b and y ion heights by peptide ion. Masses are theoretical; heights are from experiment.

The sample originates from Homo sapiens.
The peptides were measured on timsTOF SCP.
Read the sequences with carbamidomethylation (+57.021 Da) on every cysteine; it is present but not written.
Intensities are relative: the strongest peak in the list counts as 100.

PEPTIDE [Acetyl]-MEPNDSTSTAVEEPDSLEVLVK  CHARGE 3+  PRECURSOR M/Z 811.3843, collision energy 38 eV
500.290	74	y9 2+
587.376	100	y5
700.460	51	y6
902.519	61	y8
999.572	30	y9
1128.615	49	y10

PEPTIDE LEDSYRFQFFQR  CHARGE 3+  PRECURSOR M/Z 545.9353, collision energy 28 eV
303.178	98	y2
358.161	32	b3
436.724	60	y6 2+
596.307	63	y8 2+
597.314	33	y4
639.823	71	y9 2+
697.336	94	y10 2+
725.373	52	y5
761.857	100	y11 2+
764.357	12	b6
872.441	30	y6

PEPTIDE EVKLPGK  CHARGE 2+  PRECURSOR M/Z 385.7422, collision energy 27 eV
301.187	83	y3
357.213	88	b3
414.271	87	y4
470.297	63	b4
542.366	100	y5
624.372	49	b6
641.434	38	y6

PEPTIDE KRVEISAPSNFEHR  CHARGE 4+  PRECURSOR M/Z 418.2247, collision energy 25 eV
257.161	92	b4 2+
285.203	53	b2
312.178	52	y2
384.272	49	b3
441.220	57	y3
443.712	100	y7 2+
513.314	87	b4
588.289	62	y4
626.398	22	b5
702.332	65	y5
713.430	49	b6
748.386	13	b13 2+
784.468	37	b7
789.364	55	y6
886.417	39	y7

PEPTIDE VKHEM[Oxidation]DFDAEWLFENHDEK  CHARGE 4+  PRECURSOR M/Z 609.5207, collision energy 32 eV
386.167	67	y6 2+
452.205	93	b7 2+
509.719	93	b8 2+
516.243	72	y8 2+
528.241	91	y4
609.758	46	b10 2+
673.804	100	y10 2+
756.334	41	b6
771.327	82	y6
903.403	59	b7
918.395	67	y7
1018.430	64	b8
1031.479	41	y8

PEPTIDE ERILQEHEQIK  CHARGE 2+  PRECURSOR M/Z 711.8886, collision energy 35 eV
388.255	100	y3
512.319	66	b4
640.378	87	b5
654.357	46	y5
769.420	46	b6
783.400	68	y6
911.458	74	y7
1035.522	49	b8

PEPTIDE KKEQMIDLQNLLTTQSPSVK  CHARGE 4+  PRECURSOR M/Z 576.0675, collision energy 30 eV
257.197	32	b2
333.213	32	y3
379.715	69	b6 2+
386.240	39	b3
424.230	62	y8 2+
430.266	47	y4
437.229	99	b7 2+
480.772	60	y9 2+
493.771	29	b8 2+
517.298	44	y5
557.800	39	b9 2+
614.821	87	b10 2+
645.339	43	b5
645.357	42	y6
658.364	47	y12 2+
671.363	53	b11 2+
727.905	54	b12 2+
746.404	67	y7
758.423	42	b6
772.420	52	y14 2+
847.452	100	y8
873.450	41	b7
960.536	62	y9
986.534	28	b8
1114.593	29	b9
1228.635	21	b10